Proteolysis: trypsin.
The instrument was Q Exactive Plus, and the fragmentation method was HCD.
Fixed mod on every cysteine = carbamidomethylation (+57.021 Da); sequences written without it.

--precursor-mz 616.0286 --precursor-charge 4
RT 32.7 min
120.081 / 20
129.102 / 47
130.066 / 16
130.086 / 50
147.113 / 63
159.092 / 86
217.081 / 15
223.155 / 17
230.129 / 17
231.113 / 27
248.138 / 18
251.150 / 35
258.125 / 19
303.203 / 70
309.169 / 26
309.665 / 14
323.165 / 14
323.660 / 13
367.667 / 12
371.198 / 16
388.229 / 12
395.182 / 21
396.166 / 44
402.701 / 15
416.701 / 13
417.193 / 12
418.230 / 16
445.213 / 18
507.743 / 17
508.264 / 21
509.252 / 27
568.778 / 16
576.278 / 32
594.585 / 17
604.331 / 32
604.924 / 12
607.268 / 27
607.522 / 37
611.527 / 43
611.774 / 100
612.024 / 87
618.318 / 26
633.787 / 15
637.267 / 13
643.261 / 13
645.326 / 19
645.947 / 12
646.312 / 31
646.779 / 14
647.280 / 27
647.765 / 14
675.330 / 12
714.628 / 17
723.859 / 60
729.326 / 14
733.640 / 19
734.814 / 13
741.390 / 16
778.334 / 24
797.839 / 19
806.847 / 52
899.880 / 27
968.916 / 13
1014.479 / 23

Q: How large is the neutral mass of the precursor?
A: Applying (m/z − 1.00728) × 4 yields 2460.085 Da.

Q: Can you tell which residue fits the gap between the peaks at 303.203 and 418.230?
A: A residue mass of 115.027, that of aspartate (D), matches the observed gap of 115.027.

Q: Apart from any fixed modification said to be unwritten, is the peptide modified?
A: No.

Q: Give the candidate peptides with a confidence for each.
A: {"QFHLHWGSSDDHGSEHSVDGVK": "very high"}

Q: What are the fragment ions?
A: 611.774 prec-NH3 4+ | 612.024 prec-NH3 4+ iso1 | 159.092 imm. W | 303.203 y3 | 147.113 y1 | 806.847 y16 2+ | 130.086 y1-NH3 | 129.102 y1-H2O | 396.166 b3-NH3 | 611.527 prec-H2O 4+ | 251.150 internal HL | 604.331 y6 | 576.278 y11 2+ | 646.312 b5-NH3 | 899.880 y17 2+ | 509.252 b4-NH3 | 778.334 y15 2+ | 1014.479 y10 | 395.182 b3-H2O | 508.264 b4-H2O | 120.081 imm. F | 258.125 b2-H2O | 645.326 b5-H2O | 797.839 y16-H2O 2+ | 248.138 a2 | 445.213 b7-NH3 2+ | 223.155 internal HL-CO | 507.743 y10 2+ | 418.230 y4 | 741.390 y7 | 371.198 y7 2+ | 217.081 internal SE | 633.787 y12 2+ | 646.779 b11-H2O 2+ | 323.165 b5-H2O 2+ | 729.326 y20 3+ | 416.701 b6-NH3 2+ | 734.814 y14 2+ | 323.660 b5-NH3 2+ | 645.947 y18 3+

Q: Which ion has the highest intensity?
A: The peak at m/z 611.774 is assigned to prec-NH3 4+, which represents the whole peptide after loss of ammonia.

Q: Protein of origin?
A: Carbonic anhydrase 3 (CA3, Q3SZX4), residues 92 to 113.

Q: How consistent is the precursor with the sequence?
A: Expected m/z 616.0284; deviation +0.4 ppm.

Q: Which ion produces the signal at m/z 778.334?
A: The peak at m/z 778.334 belongs to y15 2+, i.e. the last 15 residues (SSDDHGSEHSVDGVK), charge 2+.